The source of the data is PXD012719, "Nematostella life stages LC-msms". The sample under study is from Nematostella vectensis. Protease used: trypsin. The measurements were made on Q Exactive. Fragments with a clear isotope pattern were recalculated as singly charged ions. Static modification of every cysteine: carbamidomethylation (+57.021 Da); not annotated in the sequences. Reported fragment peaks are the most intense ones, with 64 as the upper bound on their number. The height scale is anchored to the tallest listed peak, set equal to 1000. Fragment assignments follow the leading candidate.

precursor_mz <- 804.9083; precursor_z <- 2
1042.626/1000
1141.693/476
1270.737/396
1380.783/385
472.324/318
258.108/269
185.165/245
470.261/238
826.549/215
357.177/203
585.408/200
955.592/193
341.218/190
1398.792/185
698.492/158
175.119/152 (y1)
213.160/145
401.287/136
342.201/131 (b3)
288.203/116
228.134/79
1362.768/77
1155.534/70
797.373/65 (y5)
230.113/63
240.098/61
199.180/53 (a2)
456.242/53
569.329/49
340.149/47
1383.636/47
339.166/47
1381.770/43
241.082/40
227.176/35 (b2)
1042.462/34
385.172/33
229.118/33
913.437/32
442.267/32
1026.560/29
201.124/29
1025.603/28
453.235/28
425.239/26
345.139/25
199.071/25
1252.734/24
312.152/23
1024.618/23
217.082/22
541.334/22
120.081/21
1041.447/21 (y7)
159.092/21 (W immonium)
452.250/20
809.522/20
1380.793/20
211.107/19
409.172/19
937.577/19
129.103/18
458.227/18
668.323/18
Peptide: LLDILEDYCLWR
ID confidence: very likely
Alternatives: n/a
Theoretical neutral mass: 1607.8018 Da
Share of listed intensity explained: 7%
Bonds covered: 5 of 11
Species: Nematostella vectensis
Measured neutral mass: 1607.802 Da
Residues the ladder does not order: E6-D7, Y8-W11